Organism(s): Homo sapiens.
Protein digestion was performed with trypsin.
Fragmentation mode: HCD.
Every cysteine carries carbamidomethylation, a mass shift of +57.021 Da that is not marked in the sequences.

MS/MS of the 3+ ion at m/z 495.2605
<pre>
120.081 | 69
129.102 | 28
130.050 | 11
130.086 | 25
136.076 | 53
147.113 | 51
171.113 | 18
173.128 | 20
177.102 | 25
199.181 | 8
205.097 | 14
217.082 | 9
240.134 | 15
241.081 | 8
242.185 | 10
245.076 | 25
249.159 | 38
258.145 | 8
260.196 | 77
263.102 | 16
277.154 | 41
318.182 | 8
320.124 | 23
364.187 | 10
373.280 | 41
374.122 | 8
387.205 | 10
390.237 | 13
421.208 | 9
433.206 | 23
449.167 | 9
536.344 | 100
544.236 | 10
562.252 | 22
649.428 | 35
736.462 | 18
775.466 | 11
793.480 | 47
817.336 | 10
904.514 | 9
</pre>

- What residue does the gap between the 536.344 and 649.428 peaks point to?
  gap=113.084; residue=leucine or isoleucine (L/I); residue mass=113.084

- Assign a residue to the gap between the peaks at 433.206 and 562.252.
  They sit 129.046 apart, and that matches glutamate (E) (residue mass 129.043).

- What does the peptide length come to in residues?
  13 amino acid residues.

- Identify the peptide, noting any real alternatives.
  1) LGFDEEGSLYILK 99%

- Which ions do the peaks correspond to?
  147.113 y1 +K, 260.196 y2 +L, 373.280 y3 +I, 536.344 y4 +Y, 649.428 y5 +L, 736.462 y6 +S, 793.480 y7 +G, 171.113 b2 +LG, 318.182 b3 +F, 433.206 b4 +D, 562.252 b5 +E, 129.102 y1-H2O, 130.086 y1-NH3, 242.185 y2-H2O, 775.466 y7-H2O, 904.514 y8-H2O, 544.236 b5-H2O, 817.336 b8-H2O, 177.102 internal GF-CO, 205.097 internal GF, 217.082 internal DE-CO, 240.134 internal GSL-H2O, 245.076 internal DE, 249.159 internal LY-CO, 258.145 internal GSL, 263.102 internal FD, 277.154 internal LY, 320.124 internal GFD, 364.187 internal SLY, 374.122 internal DEE, 390.237 internal LYI, 421.208 internal GSLY, 449.167 internal GFDE, 120.081 F immonium, 136.076 Y immonium

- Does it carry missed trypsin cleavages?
  Zero missed sites.

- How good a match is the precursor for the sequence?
  Theoretical m/z = 495.2608, thus error = -0.6 ppm.

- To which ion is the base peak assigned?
  The peak at m/z 536.344 comes from y4, that is, the last 4 residues (YILK), charge 1+.